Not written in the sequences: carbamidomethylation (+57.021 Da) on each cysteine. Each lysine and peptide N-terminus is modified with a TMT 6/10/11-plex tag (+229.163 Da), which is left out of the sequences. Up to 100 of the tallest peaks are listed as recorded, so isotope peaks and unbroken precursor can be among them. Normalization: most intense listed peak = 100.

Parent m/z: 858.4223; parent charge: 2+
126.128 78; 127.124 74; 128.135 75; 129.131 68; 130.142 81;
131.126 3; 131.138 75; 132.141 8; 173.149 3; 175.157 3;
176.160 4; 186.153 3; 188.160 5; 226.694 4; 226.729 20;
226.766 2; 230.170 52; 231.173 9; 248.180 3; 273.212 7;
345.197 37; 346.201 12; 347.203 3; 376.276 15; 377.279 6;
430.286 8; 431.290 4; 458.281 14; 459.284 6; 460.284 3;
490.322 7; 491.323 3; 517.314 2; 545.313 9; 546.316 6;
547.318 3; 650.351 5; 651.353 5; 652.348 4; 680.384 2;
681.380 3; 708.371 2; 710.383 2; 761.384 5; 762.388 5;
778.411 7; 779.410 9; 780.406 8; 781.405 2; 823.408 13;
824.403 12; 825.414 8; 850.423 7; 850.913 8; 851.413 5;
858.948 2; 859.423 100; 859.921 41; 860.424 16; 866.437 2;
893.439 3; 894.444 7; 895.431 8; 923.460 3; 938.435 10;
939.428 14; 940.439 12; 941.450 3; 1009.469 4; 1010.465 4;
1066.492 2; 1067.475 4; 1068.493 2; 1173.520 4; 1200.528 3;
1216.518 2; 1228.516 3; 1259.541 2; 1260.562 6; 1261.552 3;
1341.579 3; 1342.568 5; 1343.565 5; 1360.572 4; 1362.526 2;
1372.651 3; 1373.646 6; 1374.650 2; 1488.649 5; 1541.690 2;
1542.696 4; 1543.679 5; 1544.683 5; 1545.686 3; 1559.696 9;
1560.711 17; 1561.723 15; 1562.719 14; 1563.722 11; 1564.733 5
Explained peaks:
| m/z | ion |
|---|---|
| 376.276 | y1+ +K |
| 490.322 | y2+ +N |
| 650.351 | y3+ +C |
| 778.411 | y4+ +Q |
| 893.439 | y5+ +D |
| 345.197 | b1+ +D |
| 458.281 | b2+ +L |
| 545.313 | b3+ +S |
| 708.371 | b4+ +Y |
| 823.408 | b5+ +D |
| 938.435 | b6+ +D |
| 1066.492 | b7+ +Q |
| 761.384 | y4-NH3+ |
| 430.286 | a2+ |
| 517.314 | a3+ |
| 680.384 | a4+ |
| 230.170 | cleaved tag |
| 126.128 | reporter ion |
| 127.124 | reporter ion |
| 128.135 | reporter ion |
| 129.131 | reporter ion |
| 130.142 | reporter ion |
| 131.138 | reporter ion |
| 132.141 | reporter ion isotope |
| 231.173 | cleaved tag isotope |
| 346.201 | b1+ isotope |
| 347.203 | b1+ 2nd isotope |
| 377.279 | y1+ isotope |
| 431.290 | a2+ isotope |
| 459.284 | b2+ isotope |
| 460.284 | b2+ 2nd isotope |
| 491.323 | y2+ isotope |
| 546.316 | b3+ isotope |
| 547.318 | b3+ 2nd isotope |
| 824.403 | b5+ isotope |
| 825.414 | b5+ 2nd isotope |
Call: DLSYDDQCNK (prob. 0.90)
Mods: only the fixed ones | Formula: C66[13C]8H116N16[15N]2O26S | Calculated monoisotopic mass: 1714.8238 Da | Precursor mass error: +3.6 ppm | Share of listed intensity explained: 60% | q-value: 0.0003 | Measured neutral mass: 1714.830 Da

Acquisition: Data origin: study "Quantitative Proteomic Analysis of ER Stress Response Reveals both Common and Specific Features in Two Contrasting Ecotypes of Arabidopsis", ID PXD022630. Sampled organism(s): Arabidopsis thaliana. The proteins had been digested by trypsin. MS2 spectra: HCD, acquired on Q Exactive.